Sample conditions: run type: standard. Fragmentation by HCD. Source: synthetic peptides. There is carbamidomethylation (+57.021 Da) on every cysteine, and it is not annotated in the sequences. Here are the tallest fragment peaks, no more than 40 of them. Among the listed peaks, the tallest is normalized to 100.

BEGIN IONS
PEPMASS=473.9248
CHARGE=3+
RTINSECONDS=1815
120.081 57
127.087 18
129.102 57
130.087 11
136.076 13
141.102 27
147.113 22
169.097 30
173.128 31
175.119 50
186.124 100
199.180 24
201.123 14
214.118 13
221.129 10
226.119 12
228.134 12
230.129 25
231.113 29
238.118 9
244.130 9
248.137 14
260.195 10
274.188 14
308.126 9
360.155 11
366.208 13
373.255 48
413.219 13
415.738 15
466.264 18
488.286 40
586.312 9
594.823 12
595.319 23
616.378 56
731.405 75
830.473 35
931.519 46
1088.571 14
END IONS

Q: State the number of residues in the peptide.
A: A total of 12 residues.

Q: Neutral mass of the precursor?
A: That works out to 1418.753 Da: (m/z − 1.00728) × 3.

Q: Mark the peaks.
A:
175.119  y1
274.188  y2
373.255  y3
488.286  y4
616.378  y5
731.405  y6
366.208  y6++
830.473  y7
415.738  y7++
931.519  y8
466.264  y8++
214.118  b2
594.823  y10-H2O++
595.319  y10-NH3++
186.124  a2
173.128  int(TV-CO)
201.123  int(TV)
228.134  int(VQ)
244.130  int(DK)
120.081  immonium F

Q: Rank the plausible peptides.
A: NVQFTVDKDVVR - 99%